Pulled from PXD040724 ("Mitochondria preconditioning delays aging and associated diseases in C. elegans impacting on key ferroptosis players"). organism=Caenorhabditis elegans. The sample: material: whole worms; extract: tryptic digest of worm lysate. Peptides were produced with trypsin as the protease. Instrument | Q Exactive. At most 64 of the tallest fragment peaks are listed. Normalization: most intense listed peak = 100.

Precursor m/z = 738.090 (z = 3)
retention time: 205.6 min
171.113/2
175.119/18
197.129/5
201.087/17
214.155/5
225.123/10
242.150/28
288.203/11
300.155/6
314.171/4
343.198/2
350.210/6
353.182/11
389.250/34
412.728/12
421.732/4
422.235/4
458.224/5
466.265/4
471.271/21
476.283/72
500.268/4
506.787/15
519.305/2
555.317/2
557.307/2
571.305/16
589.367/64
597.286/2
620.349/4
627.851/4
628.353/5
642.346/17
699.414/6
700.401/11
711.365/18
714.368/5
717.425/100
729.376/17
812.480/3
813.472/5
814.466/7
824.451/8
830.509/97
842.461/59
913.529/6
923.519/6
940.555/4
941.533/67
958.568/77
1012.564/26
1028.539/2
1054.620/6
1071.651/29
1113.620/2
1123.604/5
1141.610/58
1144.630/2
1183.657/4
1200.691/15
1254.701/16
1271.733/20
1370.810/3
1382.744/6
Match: KVDDLASLVAELQLQLSTLR [99%]
Molecular formula: C97H170N26O32; Calculated monoisotopic mass: 2211.2474 Da; Bond coverage: 17 of 19; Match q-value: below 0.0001; Stretches of unproven order: K1-D3
Explained peaks:
y6+: 717.43
y7+: 830.51
y8+: 958.57
y4+: 476.28
b9+: 941.53
y5+: 589.37
b8+: 842.46
b11+: 1141.61
y3+: 389.25
y9+: 1071.65
int(LQ): 242.15
b10+: 1012.56
b9++: 471.27
y11+: 1271.73
y1+: 175.12
b7-H2O+: 711.37
int(AE): 201.09
b7+: 729.38
b6+: 642.35
b5+: 571.31
b12+: 1254.70
y10+: 1200.69
b10++: 506.79
b8-H2O++: 412.73
y2+: 288.20
y6-NH3+: 700.40
b8-H2O+: 824.45
a8+: 814.47
b9-H2O+: 923.52
a9+: 913.53
y6-H2O++: 350.21
y6-H2O+: 699.41
y9-NH3+: 1054.62
int(DLA): 300.16
b13+: 1382.74
b11-H2O+: 1123.60
b4+: 458.22
b12++ 13C: 628.35
int(LQ-CO): 214.16
b8++ 13C: 422.24
b8++: 421.73
y10-NH3+: 1183.66
y8-H2O+: 940.56
b12++: 627.85
int(AEL): 314.17
y15-H2O++: 812.48
y12+: 1370.81
int(VA): 171.11
b3+: 343.20
a11+: 1113.62